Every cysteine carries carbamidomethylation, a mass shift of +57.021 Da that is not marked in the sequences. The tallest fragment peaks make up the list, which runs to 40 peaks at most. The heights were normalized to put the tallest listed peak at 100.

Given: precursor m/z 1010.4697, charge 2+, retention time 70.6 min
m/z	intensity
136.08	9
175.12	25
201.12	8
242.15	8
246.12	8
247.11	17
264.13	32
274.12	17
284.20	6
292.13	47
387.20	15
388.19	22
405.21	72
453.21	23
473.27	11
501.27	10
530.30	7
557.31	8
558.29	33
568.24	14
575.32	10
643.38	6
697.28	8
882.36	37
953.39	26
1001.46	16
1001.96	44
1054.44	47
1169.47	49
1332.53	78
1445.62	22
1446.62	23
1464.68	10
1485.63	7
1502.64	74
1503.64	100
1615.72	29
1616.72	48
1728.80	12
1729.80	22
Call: QYLLGLYDTAGQEDYDR 0.99
Molecular formula: C89H130N22O32
Calculated monoisotopic mass: 2018.9222 Da
Mass error: +1.3 ppm
Intensity explained: 88%
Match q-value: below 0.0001
From protein: Rho-related GTP-binding protein RhoQ (RHOQ, P17081)
Observed mass: 2018.925 Da
Stretches of unproven order: Q1-Y2, G11-Q12, Y15-D16
What each peak is:
y1: 175.12
y3: 453.21
y4: 568.24
y5: 697.28
y7: 882.36
y8: 953.39
y9: 1054.44
y10: 1169.47
y11: 1332.53
y12: 1445.62
y13: 1502.64
y14: 1615.72
y15: 1728.80
b2: 292.13
b3: 405.21
b5: 575.32
b2-H2O: 274.12
b3-H2O: 387.20
b3-NH3: 388.19
b4-NH3: 501.27
b5-H2O: 557.31
b5-NH3: 558.29
a2: 264.13
prec-H2O(2+): 1001.46
int LLG: 284.20
imm. Y: 136.08
y12+i: 1446.62
y13+i: 1503.64
y14+i: 1616.72
y15+i: 1729.80

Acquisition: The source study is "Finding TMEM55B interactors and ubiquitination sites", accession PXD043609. Organism of origin: Homo sapiens. Recorded for this sample: strain: U2OS; material: cells; genotype: overexpression of TMEM55B-GFP; extract: GFP immunoprecipitation, gel bands. Digestion of the proteins employed trypsin. Instrument and fragmentation method: Orbitrap Fusion Lumos, HCD.